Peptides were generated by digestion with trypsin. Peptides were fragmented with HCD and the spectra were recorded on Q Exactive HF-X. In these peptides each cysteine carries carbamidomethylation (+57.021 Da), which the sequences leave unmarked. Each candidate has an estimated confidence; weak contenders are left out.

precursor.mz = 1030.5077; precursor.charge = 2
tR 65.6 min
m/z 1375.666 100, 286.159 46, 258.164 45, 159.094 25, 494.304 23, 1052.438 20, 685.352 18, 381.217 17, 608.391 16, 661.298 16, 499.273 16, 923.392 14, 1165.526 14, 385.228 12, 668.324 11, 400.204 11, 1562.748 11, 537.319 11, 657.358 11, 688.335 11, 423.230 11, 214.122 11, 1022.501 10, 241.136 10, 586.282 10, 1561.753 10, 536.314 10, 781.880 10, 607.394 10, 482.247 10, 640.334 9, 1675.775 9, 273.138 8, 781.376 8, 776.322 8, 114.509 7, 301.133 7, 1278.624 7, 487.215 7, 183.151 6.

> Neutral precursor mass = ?
The expression (m/z − 1.00728) × 2 evaluates to 2059.001 Da.

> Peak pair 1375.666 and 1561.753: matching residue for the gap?
The gap equals 186.087 and corresponds to tryptophan (W), which has a residue mass of 186.079.

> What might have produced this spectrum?
WVVNWPLLEFDEENNR, 0.99

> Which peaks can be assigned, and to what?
[(661.298, "y5"), (776.322, "y6"), (923.392, "y7"), (1052.438, "y8"), (1165.526, "y9"), (1375.666, "y11"), (688.335, "y11^2"), (1561.753, "y12"), (781.376, "y12^2"), (1675.775, "y13"), (286.159, "b2"), (385.228, "b3"), (499.273, "b4"), (685.352, "b5"), (482.247, "b4-NH3"), (668.324, "b5-NH3"), (258.164, "a2"), (657.358, "a5"), (214.122, "VN internal"), (273.138, "NW-CO internal"), (301.133, "NW internal"), (400.204, "VNW internal"), (159.094, "imm W"), (781.880, "y12^2 M+1"), (1562.748, "y12 M+1")]